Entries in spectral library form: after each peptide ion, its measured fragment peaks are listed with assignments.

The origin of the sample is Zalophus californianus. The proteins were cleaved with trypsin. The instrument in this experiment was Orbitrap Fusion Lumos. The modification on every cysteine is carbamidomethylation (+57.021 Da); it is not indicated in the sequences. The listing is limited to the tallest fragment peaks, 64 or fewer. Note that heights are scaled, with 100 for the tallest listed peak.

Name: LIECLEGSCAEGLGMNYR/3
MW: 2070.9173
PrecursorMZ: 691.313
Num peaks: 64
102.0552 12 immonium E
120.0812 18
129.1028 18
133.0436 17 immonium C(cam)
136.0763 29 immonium Y
143.0823 13
147.1134 19
159.0925 9
170.0932 19
173.1293 100
175.1199 29 y1
191.0858 26
199.1818 19 a2
200.1403 17
201.1245 30
218.0969 25
219.0810 38
227.1768 10 b2
228.1360 12
229.0943 15
246.0920 30
249.1614 24
262.1416 42
277.1567 14
301.1889 14
306.1465 9
332.1653 23
340.1271 9
357.1552 10
359.1775 21
375.2280 19
403.1678 12
412.1864 9
435.2024 11 y3-NH3
452.2289 11 y3
522.2958 20
540.2436 10
583.2693 13 y4
609.3279 35
620.3190 14
640.2907 77 y5
647.3307 23
680.3654 51
748.3806 22
753.3763 13 y6
758.3694 12
775.3907 43
782.8794 13
810.3965 42 y7
827.4329 68
861.4651 28
888.4763 48
938.4657 14
939.4445 19 y8
940.4439 20 y8+i
955.4883 18
1011.4806 11
1024.5273 63
1051.5394 44
1069.5337 25
1137.6115 24
1164.6222 14
1166.5592 16
1183.5758 31
Certainty: 99%

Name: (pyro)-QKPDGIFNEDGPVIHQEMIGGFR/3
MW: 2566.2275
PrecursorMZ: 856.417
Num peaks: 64
110.0714 30 immonium H
120.0810 19 immonium F
129.1025 26
136.0760 10
159.0920 6
169.1342 7
175.1195 15 y1
185.0925 5 PD-CO internal
213.0877 12 PD internal
235.1452 9
240.1351 21 b2
251.1514 7 IH internal
254.1511 11 GPV internal
262.1197 7 FN internal
266.1258 8 HQ internal
270.1094 35 PDG internal
274.1199 6
337.1890 14 b3
355.1991 27
379.2104 6 y3
383.1943 14 PDGI internal
419.2044 5 y4-NH3
434.2052 5 b4-H2O
436.2319 22 y4
452.2153 16 b4
509.2386 5 b5
520.2497 6
537.7639 28 y9^2
549.3166 13 y5
594.3222 19
622.3218 13 b6
625.3444 21
680.3572 25 y6
692.3655 7 y12^2
720.8775 22 y13^2
769.3919 6 b7
772.4132 10
778.3907 7 y14^2
809.4003 46 y7
883.4349 7 b8
888.3790 6
899.9329 6 y16^2
900.4568 14
919.4431 8 y8-H2O
920.4376 14 y8-NH3
937.4603 78 y8
971.5297 17
973.4703 13 y17^2
1028.5321 12
1057.5027 8
1058.5492 19
1069.5774 6
1074.5178 100 y9
1127.5153 11
1175.5975 12
1184.5275 8 b11
1187.6038 36 y10
1286.6644 6 y11
1287.6692 6 y11+i
1380.6511 5 b13
1383.7252 8 y12
1440.7434 17 y13
1448.7136 5
1555.7710 7 y14
Certainty: 99%

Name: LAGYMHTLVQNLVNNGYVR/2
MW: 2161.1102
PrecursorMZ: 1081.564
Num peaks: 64
101.0708 17 immonium Q
110.0712 47 immonium H
120.0807 30
129.1024 21
130.0650 11
133.0432 10
136.0757 28 immonium Y
138.0550 16
159.0920 28
175.1193 59 y1
185.1287 21 b2
201.1237 12
204.0872 10
215.1393 11 TL internal
226.1189 15
239.1148 18 HT internal
242.1507 31 b3
269.1068 19 MH internal
292.1299 13 AGY internal
299.1732 13
370.1544 11 MHT internal
377.2204 31 a4
405.2163 14 b4
460.2584 11
494.2739 11 y4
541.1704 13
542.1757 17
560.2355 11
569.1646 12
570.1671 27
608.3182 10 y5
645.3199 28 a6
673.3164 29 b6
722.3622 37 y6
746.3709 10 a7
756.3537 32 b7-H2O
774.3652 40 b7
804.9309 11 y14-H2O^2
805.4385 15 y14-NH3^2
813.9407 10 y14^2
821.4320 26 y7
869.4387 15 b8-H2O
870.4185 10
873.4718 12
887.4520 19 b8
934.5147 20 y8
986.5140 19 b9
1033.5145 9
1048.5621 50 y9
1072.5588 13 precursor-H2O^2
1073.0651 23 precursor-NH3^2
1159.5956 23 y10-NH3
1176.6169 94 y10
1275.6857 92 y11
1371.7296 9
1388.7698 97 y12
1445.7690 12
1471.7931 11
1472.8002 11 y13-NH3
1489.8207 100 y13
1572.7692 10
1608.8470 11
1626.8817 43 y14
1757.9385 12 y15
Certainty: 99%

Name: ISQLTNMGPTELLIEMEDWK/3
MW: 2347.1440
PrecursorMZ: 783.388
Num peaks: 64
101.0711 22 immonium Q
102.0551 13 immonium E
120.0810 22
129.1025 13 y1-H2O
130.0654 9
130.0865 10 y1-NH3
136.0760 19
147.1132 22 y1
159.0922 26 immonium W
171.1133 9 PT-CO internal
181.0977 11 PT-H2O internal
199.1083 8 PT internal
199.1811 20 LL-CO internal
201.1241 9 b2
215.1396 14 LT internal
216.0986 22 y3-NH3^2
227.1763 13 LL internal
238.1196 15
243.1349 18 EL internal
245.0777 8 ED internal
261.0912 10 EM internal
288.1714 8
310.1414 10 PTE-H2O internal
311.1731 23 b3-H2O
316.1673 11 y2-NH3
328.1523 11 PTE internal
329.1836 27 b3
333.1936 82 y2
356.2192 10 ELL internal
367.1626 9
376.1192 22 MED internal
412.2202 11
441.2366 9 PTEL internal
442.2664 13 b4
448.2209 35 y3
505.1624 12 EMED internal
525.3052 9 b5-H2O
559.2528 9 y4-H2O
577.2643 25 y4
577.7827 8
618.2485 11
639.3458 8 b6-H2O
657.3528 9 b6
675.3125 7
708.3051 56 y5
731.3217 9
771.3763 10 b7-NH3
788.3997 22 b7
819.3381 20 y6-H2O
827.3871 8
828.3956 17 b8-NH3
837.3485 86 y6
845.4188 17 b8
935.4601 11
950.4325 100 y7
1025.4982 9
1063.5175 49 y8
1137.5363 9
1154.5549 12 b11-H2O
1155.5457 14 b11-NH3
1172.5627 19 b11
1176.6011 16 y9
1268.6292 8 b12-NH3
1285.6490 8 b12
Certainty: 99%